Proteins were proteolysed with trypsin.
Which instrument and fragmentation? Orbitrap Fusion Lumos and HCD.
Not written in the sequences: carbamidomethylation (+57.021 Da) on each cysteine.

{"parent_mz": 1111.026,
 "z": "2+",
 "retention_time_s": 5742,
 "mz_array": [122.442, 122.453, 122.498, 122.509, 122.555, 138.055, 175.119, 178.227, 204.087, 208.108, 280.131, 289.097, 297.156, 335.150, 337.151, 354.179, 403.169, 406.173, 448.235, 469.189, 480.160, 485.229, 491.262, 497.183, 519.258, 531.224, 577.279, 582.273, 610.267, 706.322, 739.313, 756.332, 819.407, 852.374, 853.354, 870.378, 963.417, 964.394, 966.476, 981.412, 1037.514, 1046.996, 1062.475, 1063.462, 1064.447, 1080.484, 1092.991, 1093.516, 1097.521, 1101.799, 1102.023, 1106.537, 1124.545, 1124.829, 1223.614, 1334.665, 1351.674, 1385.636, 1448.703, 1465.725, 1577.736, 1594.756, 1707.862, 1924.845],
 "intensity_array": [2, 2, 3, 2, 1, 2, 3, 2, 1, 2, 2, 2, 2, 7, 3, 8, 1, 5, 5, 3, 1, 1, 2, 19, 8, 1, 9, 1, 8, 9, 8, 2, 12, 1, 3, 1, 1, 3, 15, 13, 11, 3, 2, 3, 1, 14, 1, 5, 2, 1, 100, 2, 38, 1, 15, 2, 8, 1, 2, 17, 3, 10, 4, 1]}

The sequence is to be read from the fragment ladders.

Neutral mass 2220.037 Da (precursor m/z 1111.026, 2+).

y series, C-terminal end first, starting from the mass of water plus a proton (19.018):
y1 175.119: +156.101 = R
y2 335.150: +160.031 = C(+57.02)
y3 448.235: +113.085 = L/I
y4 577.279: +129.044 = E
y5 706.322: +129.043 = E
y6 819.407: +113.085 = L/I
y7 966.476: +147.069 = F
y8 1037.514: +71.038 = A
y9 1124.545: +87.031 = S
y10 1223.614: +99.069 = V
y11 1351.674: +128.060 = Q
y12 1465.725: +114.051 = N
y13 1594.756: +129.031 = E
Final y -> MH+: 626.29 = a gap of unknown composition

b fragments, read from the N-terminus, starting with one proton (1.007):
b? 297.156: +296.149 = a gap of unknown composition
b? 354.179: +57.023 = G
b? 756.332: +402.153 = a gap of unknown composition
b? 870.378: +114.046 = N

From b 354.179, y 1594.756 and the neutral mass: 273.12 = a gap, perhaps C(+57.02) + L/I, or S + W

These steps get as far as [296.149]G[273.12]ENQVSAFLEELCR, leaving the gaps open. Each L may be isoleucine.

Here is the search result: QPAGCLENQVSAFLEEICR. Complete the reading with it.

296.149 Da is QPA, whose residues add up to 296.148.
273.12 Da is C[Carbamidomethyl]L, whose residues add up to 273.115.
The whole peptide comes to 2220.030 Da, against 2220.037 measured.

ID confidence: 0.99
Labelled peaks: precursor-H2O 2+ (1102.023) | y_9 (1124.545) | b_5-NH3 (497.183) | y_12 (1465.725) | y_10 (1223.614) | y_7 (966.476) | b_10-NH3 (1080.484) | b_9-NH3 (981.412) | y_6 (819.407) | y_8 (1037.514) | y_13 (1594.756) | y_5 (706.322) | y_4 (577.279) | b_7-NH3 (739.313) | y_11 (1351.674) | b_6-NH3 (610.267) | b_4 (354.179) | y_2 (335.150) | y_3 (448.235) | y_18 2+ (1046.996) | b_4-NH3 (337.151) | y_1 (175.119) | b_8-NH3 (853.354) | y_13-NH3 (1577.736) | b_3 (297.156) | b_2-H2O (208.108) | y_12-NH3 (1448.703) | b_7 (756.332) | int. AGC (289.097) | y_9-H2O (1106.537) | b_3-NH3 (280.131) | b_8 (870.378) | b_8-H2O (852.374) | int. CLE (403.169)